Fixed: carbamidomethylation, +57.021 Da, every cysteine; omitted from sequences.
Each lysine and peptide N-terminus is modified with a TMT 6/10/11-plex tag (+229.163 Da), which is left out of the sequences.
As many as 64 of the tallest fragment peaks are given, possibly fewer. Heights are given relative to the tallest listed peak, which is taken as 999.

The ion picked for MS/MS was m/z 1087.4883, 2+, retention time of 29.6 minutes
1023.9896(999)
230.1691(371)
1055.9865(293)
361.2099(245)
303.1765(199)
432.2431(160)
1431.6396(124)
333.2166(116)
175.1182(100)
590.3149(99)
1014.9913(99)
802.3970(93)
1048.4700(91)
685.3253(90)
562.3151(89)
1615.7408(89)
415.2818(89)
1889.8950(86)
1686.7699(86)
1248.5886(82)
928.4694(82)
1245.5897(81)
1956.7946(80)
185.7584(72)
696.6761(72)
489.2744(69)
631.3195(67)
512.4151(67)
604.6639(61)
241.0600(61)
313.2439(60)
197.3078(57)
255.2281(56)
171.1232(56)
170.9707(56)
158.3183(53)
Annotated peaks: 175.1182 y1 | 230.1691 intact tag | 303.1765 y2 | 333.2166 a1 | 361.2099 b1 | 432.2431 b2 | 590.3149 b4 | 631.3195 y6 | 802.3970 b6-64
Putative peptide: MAGTM[Oxidation]ETSEM[Oxidation]VNGAAEQR
How sure: 90%
Chemical formula: C82[13C]4H145N24[15N]O34S3
Monoisotopic mass: 2172.9652 Da
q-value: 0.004
Source protein: Spectrin beta chain, non-erythrocytic 1 (Sptbn1, Q62261)
Measured neutral mass: 2172.962 Da

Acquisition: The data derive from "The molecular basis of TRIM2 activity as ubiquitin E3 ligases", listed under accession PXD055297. Organisms in this study: Homo sapiens and Mus musculus. The sample: method: TMT isobaric labelling, high pH reversed-phase fractionation, nanoLC-MS/MS DDA; fraction: fraction 7. The digestion used trypsin. These are HCD spectra.